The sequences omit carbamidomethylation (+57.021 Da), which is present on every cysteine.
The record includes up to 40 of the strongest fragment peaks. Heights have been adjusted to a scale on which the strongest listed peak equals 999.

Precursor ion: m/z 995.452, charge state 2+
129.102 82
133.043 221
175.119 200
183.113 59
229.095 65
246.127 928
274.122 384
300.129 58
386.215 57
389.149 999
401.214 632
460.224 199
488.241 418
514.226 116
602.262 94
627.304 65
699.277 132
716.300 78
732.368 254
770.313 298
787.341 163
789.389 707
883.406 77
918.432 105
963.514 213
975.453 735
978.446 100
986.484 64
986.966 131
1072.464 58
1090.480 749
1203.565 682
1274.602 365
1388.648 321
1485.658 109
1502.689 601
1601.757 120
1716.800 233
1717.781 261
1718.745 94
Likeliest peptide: CIDVNNALDGEGPFSPER (prob. 0.99)
PTMs: only the fixed ones; Theoretical neutral mass: 1988.8898 Da; Cleavages seen: 13 of 17; Order not shown by the fragments: C1-I2, P13-S15, P16-E17
Annotated peaks:
175.119  y1
401.214  y3
732.368  y6
789.389  y7
918.432  y8
975.453  y9
1090.480  y10
1203.565  y11
1274.602  y12
1388.648  y13
1502.689  y14
1601.757  y15
274.122  b2
389.149  b3
602.262  b5
716.300  b6
787.341  b7
1072.464  b10
699.277  b6-NH3
770.313  b7-NH3
883.406  b8-NH3
133.043  a1
246.127  a2
229.095  int. NN
300.129  int. NNA

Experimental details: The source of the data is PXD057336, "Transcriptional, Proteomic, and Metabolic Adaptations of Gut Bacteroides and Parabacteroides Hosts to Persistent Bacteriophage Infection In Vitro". Proteolytic enzyme: trypsin. The fragmentation method was HCD, and the measurements were made on Orbitrap Exploris 480.